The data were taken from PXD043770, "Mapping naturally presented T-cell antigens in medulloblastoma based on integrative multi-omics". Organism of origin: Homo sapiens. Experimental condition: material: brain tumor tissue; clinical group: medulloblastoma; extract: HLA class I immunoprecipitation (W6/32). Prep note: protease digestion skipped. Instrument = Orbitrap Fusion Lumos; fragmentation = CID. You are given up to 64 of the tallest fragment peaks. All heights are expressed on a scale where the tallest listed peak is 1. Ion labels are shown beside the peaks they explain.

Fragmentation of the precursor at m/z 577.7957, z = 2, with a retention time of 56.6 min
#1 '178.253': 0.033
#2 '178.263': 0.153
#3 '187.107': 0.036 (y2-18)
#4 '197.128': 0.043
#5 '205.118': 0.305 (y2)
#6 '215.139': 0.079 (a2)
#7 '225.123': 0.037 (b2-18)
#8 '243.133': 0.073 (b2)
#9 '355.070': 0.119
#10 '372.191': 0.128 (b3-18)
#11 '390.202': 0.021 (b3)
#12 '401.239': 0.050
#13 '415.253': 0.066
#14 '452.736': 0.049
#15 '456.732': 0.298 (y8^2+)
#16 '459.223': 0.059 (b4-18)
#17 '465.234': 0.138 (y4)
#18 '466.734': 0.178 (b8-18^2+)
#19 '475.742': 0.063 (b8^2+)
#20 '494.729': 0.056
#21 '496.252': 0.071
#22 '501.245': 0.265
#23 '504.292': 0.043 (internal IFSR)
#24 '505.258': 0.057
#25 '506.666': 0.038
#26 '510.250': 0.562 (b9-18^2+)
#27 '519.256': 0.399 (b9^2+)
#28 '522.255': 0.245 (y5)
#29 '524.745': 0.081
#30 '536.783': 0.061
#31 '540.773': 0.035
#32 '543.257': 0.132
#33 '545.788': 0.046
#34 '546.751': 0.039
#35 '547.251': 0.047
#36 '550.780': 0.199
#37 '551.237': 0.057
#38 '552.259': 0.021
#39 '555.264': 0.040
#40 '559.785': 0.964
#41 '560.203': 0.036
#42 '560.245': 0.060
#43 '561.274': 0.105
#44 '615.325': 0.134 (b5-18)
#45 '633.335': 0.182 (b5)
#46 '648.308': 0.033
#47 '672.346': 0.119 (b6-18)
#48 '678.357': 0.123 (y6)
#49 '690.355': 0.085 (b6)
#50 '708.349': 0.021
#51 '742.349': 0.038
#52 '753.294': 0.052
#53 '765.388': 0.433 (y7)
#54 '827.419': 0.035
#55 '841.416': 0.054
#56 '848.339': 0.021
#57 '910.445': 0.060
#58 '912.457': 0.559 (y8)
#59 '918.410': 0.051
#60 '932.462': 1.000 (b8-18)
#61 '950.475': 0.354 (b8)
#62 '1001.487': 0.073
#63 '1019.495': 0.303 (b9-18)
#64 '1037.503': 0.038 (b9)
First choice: EIFSRGPYSV (99%)
Modifications: none; Theoretical neutral mass: 1153.5768 Da; Precursor error: +0.1 ppm; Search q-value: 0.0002; Taxon: Homo sapiens